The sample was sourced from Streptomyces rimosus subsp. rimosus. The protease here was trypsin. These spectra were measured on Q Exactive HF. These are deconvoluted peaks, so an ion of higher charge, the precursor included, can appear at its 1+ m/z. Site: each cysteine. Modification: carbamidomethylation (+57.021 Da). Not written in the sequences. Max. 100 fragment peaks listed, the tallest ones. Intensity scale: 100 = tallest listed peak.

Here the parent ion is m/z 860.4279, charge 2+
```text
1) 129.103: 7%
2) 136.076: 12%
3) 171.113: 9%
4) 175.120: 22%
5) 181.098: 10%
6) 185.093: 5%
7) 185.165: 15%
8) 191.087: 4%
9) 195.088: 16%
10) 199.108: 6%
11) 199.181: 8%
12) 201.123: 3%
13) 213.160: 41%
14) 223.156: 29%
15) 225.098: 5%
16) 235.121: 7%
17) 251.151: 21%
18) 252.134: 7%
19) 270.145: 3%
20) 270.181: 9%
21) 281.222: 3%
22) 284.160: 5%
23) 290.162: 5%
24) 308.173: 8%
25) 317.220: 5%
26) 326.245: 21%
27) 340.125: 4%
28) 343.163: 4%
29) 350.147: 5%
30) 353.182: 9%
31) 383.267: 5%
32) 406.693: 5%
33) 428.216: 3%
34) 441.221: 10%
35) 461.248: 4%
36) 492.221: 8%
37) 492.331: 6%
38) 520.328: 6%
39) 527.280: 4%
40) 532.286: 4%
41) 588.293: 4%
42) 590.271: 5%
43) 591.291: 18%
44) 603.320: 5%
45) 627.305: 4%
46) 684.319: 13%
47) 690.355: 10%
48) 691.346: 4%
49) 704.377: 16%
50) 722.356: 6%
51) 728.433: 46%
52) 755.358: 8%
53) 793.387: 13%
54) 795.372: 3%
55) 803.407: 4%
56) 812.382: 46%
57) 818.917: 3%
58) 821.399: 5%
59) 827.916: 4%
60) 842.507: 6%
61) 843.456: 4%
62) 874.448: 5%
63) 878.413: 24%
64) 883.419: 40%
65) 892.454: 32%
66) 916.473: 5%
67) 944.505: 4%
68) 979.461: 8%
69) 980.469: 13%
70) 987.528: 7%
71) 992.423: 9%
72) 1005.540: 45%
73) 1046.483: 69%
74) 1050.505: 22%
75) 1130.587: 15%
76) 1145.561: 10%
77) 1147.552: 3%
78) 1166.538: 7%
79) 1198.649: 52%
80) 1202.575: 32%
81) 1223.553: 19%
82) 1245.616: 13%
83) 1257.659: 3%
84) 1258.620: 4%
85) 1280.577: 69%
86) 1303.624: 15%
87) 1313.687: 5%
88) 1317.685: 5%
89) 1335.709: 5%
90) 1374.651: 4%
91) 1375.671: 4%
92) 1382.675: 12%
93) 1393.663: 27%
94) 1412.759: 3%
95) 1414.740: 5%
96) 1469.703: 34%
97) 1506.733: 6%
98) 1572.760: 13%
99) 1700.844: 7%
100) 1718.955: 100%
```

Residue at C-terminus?
Arginine (R)

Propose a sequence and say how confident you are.
HISHDWTDPLETLR
ID confidence: very strong, 99%
Lower-ranked matches: none

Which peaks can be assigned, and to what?
175.120 y1, 223.156 a2, 251.151 b2, 590.271 b5, 728.433 y6, 843.456 y7, 944.505 y8, 992.423 b8, 1130.587 y9, 1202.575 b10, 1245.616 y10, 1382.675 y11, 1469.703 y12

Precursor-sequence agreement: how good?
Against the calculated m/z of 860.4261, the error is +2.1 ppm.

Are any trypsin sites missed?
There are none.

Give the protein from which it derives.
Chaperone protein HtpG (htpG, A0ABY3Z9B6), residues 267 to 280.

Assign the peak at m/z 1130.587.
The ion y9 gives the peak at m/z 1130.587; it corresponds to the last 9 residues (WTDPLETLR), charge 1+.